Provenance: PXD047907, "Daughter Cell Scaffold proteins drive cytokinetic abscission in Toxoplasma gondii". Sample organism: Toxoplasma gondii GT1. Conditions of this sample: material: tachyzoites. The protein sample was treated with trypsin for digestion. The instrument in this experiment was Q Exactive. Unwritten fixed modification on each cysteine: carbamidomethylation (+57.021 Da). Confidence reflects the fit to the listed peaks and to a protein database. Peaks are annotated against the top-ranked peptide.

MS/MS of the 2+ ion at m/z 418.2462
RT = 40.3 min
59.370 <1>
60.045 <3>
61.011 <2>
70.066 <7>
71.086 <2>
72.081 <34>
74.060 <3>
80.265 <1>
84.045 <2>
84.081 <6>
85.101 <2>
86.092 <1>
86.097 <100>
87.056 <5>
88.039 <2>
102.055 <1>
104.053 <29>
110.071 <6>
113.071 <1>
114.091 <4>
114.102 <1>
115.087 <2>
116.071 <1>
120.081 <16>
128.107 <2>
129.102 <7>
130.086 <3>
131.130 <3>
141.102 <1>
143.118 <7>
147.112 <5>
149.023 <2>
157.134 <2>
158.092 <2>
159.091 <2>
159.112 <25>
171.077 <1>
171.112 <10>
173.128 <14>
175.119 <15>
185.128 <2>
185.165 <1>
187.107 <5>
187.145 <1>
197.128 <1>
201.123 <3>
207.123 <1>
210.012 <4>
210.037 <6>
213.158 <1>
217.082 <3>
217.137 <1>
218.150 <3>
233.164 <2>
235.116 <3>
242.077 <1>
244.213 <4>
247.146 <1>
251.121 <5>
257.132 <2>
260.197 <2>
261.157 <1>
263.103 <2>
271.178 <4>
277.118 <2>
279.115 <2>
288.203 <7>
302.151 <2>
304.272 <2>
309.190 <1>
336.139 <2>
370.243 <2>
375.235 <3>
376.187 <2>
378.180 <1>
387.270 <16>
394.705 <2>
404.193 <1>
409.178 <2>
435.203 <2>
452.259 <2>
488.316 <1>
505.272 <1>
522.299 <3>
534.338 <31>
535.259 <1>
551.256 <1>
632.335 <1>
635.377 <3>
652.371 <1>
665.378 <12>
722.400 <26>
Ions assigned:
  72.081 V immonium
  86.097 L/I immonium
  104.053 M immonium
  120.081 F immonium
  143.118 a(2)
  158.092 y(1)-NH3
  171.112 b(2)
  175.119 y(1)
  185.165 internal VL-CO
  213.158 internal VL
  247.146 internal FV
  251.121 internal MF-CO
  271.178 y(2)-NH3
  279.115 internal MF
  288.203 y(2)
  302.151 b(3)
  336.139 internal GMF
  370.243 y(3)-NH3
  387.270 y(3)
  435.203 internal GMFV
  534.338 y(4)
  665.378 y(5)
  722.400 y(6)
Best candidate: LGMFVLR
How sure: 0.99
Alternatives: nothing close
Modifications: none
Formula: C39H66N10O8S
Calculated mass: 834.4786 Da
Precursor error: -0.9 ppm
Bond coverage: 6 of 6
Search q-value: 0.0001
Stretches of unproven order: none